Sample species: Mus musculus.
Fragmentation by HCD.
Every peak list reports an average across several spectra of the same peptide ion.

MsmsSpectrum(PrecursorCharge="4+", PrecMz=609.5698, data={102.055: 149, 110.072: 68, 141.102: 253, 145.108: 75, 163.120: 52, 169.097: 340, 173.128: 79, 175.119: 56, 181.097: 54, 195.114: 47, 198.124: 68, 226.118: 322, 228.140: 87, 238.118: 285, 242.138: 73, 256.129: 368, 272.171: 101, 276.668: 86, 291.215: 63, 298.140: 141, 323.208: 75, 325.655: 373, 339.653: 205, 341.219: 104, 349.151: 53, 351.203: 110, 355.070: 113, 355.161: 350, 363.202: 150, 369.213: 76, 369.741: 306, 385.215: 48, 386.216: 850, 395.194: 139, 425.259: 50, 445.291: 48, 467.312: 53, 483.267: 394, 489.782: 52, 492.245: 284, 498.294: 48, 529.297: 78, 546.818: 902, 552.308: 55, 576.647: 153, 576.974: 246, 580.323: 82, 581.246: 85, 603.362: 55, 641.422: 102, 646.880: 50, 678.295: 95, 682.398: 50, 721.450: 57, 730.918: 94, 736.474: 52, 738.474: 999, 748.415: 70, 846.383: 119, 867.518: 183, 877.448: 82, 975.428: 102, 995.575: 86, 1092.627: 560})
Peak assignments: 175.119 (y1 +R) | 272.171 (y2 +P) | 641.422 (y4 +PK(itraq4)) | 738.474 (y5 +P) | 369.741 (y5^2) | 867.518 (y6 +E) | 995.575 (y7 +Q) | 498.294 (y7^2) | 1092.627 (y8 +P) | 546.818 (y8^2) | 603.362 (y9^2 +L) | 646.880 (y10^2 +S) | 682.398 (y11^2 +A) | 730.918 (y12^2 +P) | 581.246 (b4) | 678.295 (b5 +P) | 846.383 (b7 +PA) | 975.428 (b8 +E) | 721.450 (y5-NH3) | 425.259 (y6-H2O^2) | 489.782 (y7-NH3^2) | 386.216 (b3-H3PO4) | 483.267 (b4-H3PO4) | 580.323 (b5-H3PO4) | 748.415 (b7-H3PO4) | 877.448 (b8-H3PO4) | 141.102 (int. PA-CO) | 169.097 (int. PA) | 195.114 (int. PP) | 198.124 (int. PQ-CO) | 226.118 (int. PQ) | 238.118 (int. PAS-H2O) | 256.129 (int. PAS) | 298.140 (int. PAE) | 355.161 (int. PQE) | 363.202 (int. PPPA) | 369.213 (int. PASL) | 395.194 (int. PPAE) | 467.312 (int. PPK(itraq4)) | 492.245 (int. PPPAE) | 102.055 (E immonium) | 145.108 (intact tag)
Possible sequences:
  (itraq4)-SAT(ph)PPPAEPASLPQEPPK(itraq4)PR, 65%
  (itraq4)-S(ph)ATPPPAEPASLPQEPPK(itraq4)PR, 35%
The fragments leave the site open.